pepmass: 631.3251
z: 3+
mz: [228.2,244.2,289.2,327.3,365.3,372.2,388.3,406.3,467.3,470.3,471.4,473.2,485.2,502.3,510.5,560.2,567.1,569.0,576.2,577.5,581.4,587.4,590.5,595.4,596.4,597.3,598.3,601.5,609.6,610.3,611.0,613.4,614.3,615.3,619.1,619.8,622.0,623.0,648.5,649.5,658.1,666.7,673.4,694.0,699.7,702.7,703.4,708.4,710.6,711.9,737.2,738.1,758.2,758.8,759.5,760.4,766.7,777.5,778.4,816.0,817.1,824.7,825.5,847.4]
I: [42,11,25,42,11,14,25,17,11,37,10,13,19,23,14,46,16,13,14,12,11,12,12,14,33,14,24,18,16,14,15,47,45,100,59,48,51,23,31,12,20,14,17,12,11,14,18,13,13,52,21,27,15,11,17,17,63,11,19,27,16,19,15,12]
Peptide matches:
- DKIIPYSIDSSLSNDPK (0.99)
PTMs: none
Calculated mass: 1890.9575 Da
Precursor error: -2.1 ppm
Explained intensity: 16%
Ion assignments: y2 or b2 244.2, b4 470.3, b4 isotope 471.4, y4 473.2, y5 560.2, b10++ or b5 567.1, b11++ 610.3, y6 673.4, b13++ 710.6, y13++ 711.9, y8 847.4

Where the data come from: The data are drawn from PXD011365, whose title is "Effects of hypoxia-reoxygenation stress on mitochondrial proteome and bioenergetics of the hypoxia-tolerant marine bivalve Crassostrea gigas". The sample was obtained from Magallana gigas. Sample details: material: gill mitochondria; extract: phosphoprotein-enriched mitochondrial proteins. Digestion of the proteins employed trypsin. MS2 resolution: low (0.5 m/z tolerance).